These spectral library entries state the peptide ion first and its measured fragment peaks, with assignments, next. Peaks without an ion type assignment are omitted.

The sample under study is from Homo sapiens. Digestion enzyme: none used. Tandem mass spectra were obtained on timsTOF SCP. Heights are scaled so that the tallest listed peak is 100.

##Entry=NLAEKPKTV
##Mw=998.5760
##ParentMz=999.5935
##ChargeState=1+
226.16;22 (internal KP)
329.18;25 (internal AEK)
355.21;8 (internal EKP)
411.19;8 (b_4-NH3)
426.27;15 (y_4-H2O)
428.21;100 (b_4)
444.29;29 (y_4)
455.30;12 (internal KPKT)
554.36;39 (y_5-H2O)
556.31;51 (b_5)
572.38;38 (y_5)
636.34;11 (b_6-NH3)
764.43;11 (b_7-NH3)
772.46;31 (y_7)
781.46;55 (b_7)
882.51;22 (b_8)
981.58;10 (p-H2O)
982.57;39 (p-NH3)
Probability: 99%

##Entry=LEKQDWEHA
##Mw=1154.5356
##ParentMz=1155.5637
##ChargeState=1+
338.14;14 (y_3-H2O)
430.17;18 (internal QDW)
499.29;32 (b_4)
542.23;85 (y_4)
558.26;16 (internal KQDW)
568.22;11 (internal DWEH)
597.29;10 (b_5-NH3)
614.32;39 (b_5)
657.26;68 (y_5)
767.33;12 (y_6-H2O)
768.29;27 (y_6-NH3)
785.32;48 (y_6)
800.40;94 (b_6)
913.43;61 (y_7)
929.45;100 (b_7)
1038.52;22 (a_8)
1042.46;12 (y_8)
1066.51;63 (b_8)
1137.55;21 (p-H2O)
Probability: 99%